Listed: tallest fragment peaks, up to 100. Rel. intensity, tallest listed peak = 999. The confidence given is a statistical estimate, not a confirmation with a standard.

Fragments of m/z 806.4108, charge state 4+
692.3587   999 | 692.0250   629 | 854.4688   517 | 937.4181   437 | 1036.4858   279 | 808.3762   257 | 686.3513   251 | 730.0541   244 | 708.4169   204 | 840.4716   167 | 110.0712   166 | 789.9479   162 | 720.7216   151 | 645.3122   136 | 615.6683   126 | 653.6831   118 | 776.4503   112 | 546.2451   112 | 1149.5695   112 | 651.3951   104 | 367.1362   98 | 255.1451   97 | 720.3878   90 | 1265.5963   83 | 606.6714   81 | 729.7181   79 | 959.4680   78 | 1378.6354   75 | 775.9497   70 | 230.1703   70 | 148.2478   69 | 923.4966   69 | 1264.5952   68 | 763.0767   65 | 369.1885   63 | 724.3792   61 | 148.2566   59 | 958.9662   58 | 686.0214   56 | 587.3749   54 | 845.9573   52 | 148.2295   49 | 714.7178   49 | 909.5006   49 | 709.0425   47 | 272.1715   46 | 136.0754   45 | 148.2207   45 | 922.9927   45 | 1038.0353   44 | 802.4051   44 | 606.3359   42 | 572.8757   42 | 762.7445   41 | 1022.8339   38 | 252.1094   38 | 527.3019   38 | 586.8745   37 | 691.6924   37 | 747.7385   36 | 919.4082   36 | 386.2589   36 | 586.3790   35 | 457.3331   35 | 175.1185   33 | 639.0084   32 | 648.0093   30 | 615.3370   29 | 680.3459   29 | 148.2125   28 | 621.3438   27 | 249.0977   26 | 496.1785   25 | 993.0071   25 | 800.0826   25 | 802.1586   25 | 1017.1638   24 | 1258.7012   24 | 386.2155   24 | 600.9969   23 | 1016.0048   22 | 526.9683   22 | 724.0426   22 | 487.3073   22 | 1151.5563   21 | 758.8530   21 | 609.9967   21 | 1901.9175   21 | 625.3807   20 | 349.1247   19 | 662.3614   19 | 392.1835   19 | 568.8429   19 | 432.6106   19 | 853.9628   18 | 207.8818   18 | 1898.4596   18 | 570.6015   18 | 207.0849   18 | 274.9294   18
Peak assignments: 175.1185 is y1, 272.1715 is y2, 386.2155 is y3, 546.2451 is y4, 645.3122 is y5, 808.3762 is y6, 937.4181 is y7, 1036.4858 is y8, 1149.5695 is y9, 1264.5952 is y10, 1378.6354 is y11, 457.3331 is b2, 586.3790 is b3, 586.8745 is b6^2, 651.3951 is b7^2, 708.4169 is b8^2, 789.9479 is b9^2, 526.9683 is b9^3, 854.4688 is b10^2, 922.9927 is b11^2, 615.6683 is b11^3, 653.6831 is b12^3, 692.0250 is b13^3, 729.7181 is b14^3, 762.7445 is b15^3, 255.1451 is y2-NH3, 369.1885 is y3-NH3, 919.4082 is y7-H2O, 845.9573 is b10-NH3^2, 802.1586 is prec-NH3^4, 252.1094 is internal-HN, 367.1362 is internal-HND, 392.1835 is internal-VEY, 487.3073 is internal-K(tmt)E, 496.1785 is internal-EHND, 587.3749 is internal-TQK(tmt), 110.0712 is immonium H, 136.0754 is immonium Y, 230.1703 is cleaved tag, 527.3019 is b9^3+i, 692.3587 is b13^3+i, 763.0767 is b15^3+i, 802.4051 is prec-NH3^4+i, 923.4966 is b11^2+i, 1265.5963 is y10+i
Match: VK(tmt)ETQK(tmt)ENYEHNDLVEYVC(cam)NPR
Confidence in the match: 99%
Mods: a TMT 6/10/11-plex tag on K2, a TMT 6/10/11-plex tag on K6 and carbamidomethylation on C19 | Elemental formula: C134[13C]8H222N36[15N]2O45S | Cleavages seen: 18 of 21 | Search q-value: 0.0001 | Neutral mass: 3221.614 Da | Residues the ladder does not order: V1-K2, T4-K6

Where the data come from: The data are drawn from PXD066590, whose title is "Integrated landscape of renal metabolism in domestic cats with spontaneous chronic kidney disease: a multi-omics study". The material is from Felis catus. The sample: material: kidney medulla. The proteins underwent trypsin digestion. Instrument used: Orbitrap Fusion Lumos.